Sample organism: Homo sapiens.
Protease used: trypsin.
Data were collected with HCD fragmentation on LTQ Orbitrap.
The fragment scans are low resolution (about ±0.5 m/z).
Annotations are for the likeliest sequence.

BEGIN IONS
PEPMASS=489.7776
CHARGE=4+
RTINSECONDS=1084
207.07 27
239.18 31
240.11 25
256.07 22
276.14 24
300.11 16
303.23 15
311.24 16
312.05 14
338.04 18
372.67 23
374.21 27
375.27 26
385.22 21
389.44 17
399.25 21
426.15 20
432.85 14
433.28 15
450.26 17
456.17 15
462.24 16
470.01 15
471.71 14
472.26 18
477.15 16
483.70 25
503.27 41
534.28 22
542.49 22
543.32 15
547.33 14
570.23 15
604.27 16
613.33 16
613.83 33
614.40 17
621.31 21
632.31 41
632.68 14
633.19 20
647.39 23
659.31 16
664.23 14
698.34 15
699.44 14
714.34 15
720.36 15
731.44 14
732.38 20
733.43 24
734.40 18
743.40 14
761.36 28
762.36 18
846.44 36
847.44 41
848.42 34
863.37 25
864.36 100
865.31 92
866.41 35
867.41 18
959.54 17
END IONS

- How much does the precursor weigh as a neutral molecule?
  From (m/z − 1.00728) × 4 we get 1955.081 Da.

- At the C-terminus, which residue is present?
  That is arginine (R).

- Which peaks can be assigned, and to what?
  303.23 is y2 +KR, 374.21 is y3 +A, 503.27 is y4 +E, 632.31 is y5 +E, 731.44 is y6 +V, 846.44 is y7 +D, 959.54 is y8 +I, 256.07 is b2 +VR, 456.17 is b4 +LS, 570.23 is b5 +N, 698.34 is b6 +K, 399.25 is b7²⁺ +V, 613.83 is b11²⁺, 714.34 is y6-NH3

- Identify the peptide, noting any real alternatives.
  VRLSNKVEAIDVEEAKR
Match confidence: 0.99

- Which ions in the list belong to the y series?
  y2, y3, y4, y5, y6, y7 and y8.

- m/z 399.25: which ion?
  Peak at m/z 399.25, assigned b7²⁺: the first 7 residues (VRLSNKV), charge 2+.

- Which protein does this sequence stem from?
  DNA replication licensing factor MCM4 (MCM4, P33991), residues 747 to 763.